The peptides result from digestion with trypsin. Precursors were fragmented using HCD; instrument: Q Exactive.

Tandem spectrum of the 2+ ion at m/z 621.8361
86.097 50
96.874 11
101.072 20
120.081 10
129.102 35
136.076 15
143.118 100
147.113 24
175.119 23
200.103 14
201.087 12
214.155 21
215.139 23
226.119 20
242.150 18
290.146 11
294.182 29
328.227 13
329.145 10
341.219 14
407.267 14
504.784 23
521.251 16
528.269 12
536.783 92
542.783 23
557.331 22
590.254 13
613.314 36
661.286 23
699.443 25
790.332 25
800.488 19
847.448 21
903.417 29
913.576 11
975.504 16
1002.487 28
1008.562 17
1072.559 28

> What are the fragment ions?
  175.119 y1 +R
  521.251 y4 +QAM(ox)
  847.448 y7 +NLV
  975.504 y8 +Q
  1072.559 y9 +P
  536.783 y9^2
  1008.562 y9-64
  504.784 y9-64^2
  528.269 y9-17^2
  143.118 a1
  200.103 int. QA
  226.119 int. PQ
  341.219 int. LVQ
  86.097 L/I immonium
  101.072 Q immonium

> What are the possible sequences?
(cam)-LPQNLVQAM(ox)R (0.90)

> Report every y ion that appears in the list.
y1, y4, y7, y8 and y9.

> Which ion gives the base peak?
The ion a1 accounts for m/z 143.118: the first residue (L), charge 1+, minus CO.

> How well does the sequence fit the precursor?
By calculation the m/z is 621.8348, which means an error of +2.1 ppm.